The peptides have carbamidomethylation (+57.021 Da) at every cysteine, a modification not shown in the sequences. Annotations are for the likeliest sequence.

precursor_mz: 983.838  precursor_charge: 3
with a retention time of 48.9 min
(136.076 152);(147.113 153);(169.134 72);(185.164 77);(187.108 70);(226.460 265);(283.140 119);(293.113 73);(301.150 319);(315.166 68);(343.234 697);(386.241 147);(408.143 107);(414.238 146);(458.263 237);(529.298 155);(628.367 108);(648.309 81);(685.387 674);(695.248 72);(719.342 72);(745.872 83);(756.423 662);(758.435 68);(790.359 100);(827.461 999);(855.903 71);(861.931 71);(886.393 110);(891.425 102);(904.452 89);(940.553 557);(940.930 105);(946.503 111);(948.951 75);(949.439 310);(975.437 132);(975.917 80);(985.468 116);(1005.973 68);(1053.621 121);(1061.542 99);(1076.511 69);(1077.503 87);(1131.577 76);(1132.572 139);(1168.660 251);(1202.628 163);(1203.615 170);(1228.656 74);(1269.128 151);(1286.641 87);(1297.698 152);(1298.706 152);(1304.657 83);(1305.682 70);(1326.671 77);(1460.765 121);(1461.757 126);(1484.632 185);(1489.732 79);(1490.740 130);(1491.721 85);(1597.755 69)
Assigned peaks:
147.11 y1
343.23 y3
458.26 y4
529.30 y5
628.37 y6
685.39 y7
756.42 y8
827.46 y9
940.55 y10
1053.62 y11
1168.66 y12
1297.70 y13
1460.77 y14
187.11 b2
301.15 b3
414.24 b4
946.50 b10
1131.58 b12
1202.63 b13
1489.73 b16
891.43 b18++
948.95 b19++
283.14 b3-H2O
1286.64 b14-NH3
386.24 a4
293.11 int. EY
315.17 int. SNL
408.14 int. YED
136.08 Imm-Y
1298.71 y13 M+1
1461.76 y14 M+1
1490.74 b16 M+1
Call: VSNLPAGHGLNAATGEYEDLLAAGVADPVK
Estimated confidence: firm, 99%
Modified residues: none | Formula: C129H205N35O44 | Bond coverage: 19 of 29 | Precursor neutral mass: 2948.492 Da

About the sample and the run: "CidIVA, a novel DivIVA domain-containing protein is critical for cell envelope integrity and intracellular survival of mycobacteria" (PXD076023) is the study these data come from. Experimental condition: organism: Mycobacterium smegmatis; material: cell lysate immunoprecipitate; treatment: anti-FLAG pull-down; time: 12 h growth. Digestion: trypsin. Spectra were acquired by HCD fragmentation; the instrument was orbitrap.